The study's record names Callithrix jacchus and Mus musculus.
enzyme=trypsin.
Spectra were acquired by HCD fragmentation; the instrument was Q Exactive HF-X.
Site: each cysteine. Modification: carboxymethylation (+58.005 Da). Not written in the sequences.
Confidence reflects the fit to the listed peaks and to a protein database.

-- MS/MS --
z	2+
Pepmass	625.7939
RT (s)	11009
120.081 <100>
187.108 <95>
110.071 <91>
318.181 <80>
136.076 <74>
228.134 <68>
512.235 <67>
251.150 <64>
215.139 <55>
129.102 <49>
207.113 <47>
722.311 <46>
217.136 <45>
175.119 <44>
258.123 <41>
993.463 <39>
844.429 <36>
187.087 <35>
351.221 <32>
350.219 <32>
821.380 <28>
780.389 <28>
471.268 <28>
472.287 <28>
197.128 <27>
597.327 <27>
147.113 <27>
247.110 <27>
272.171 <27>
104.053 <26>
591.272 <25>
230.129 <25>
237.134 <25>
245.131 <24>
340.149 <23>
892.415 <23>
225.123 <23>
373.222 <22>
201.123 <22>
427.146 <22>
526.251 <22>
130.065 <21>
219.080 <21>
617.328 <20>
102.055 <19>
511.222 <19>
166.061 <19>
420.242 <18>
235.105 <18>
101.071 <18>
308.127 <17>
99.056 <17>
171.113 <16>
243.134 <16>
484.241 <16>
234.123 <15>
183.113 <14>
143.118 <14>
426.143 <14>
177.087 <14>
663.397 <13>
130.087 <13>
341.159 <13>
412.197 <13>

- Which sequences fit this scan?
  1. AWTAVMSEAER, probability 0.99

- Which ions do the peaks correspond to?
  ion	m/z
y6	722.311
y1	175.119
b2	258.123
y9	993.463
y7	821.380
M immonium	104.053
y5	591.272
a2	230.129
y8	892.415
E immonium	102.055
b3-H2O	341.159
b4-H2O	412.197

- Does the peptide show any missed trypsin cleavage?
  No, none.

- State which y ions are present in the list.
  y1, y5, y6, y7, y8 and y9.

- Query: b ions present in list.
  b2.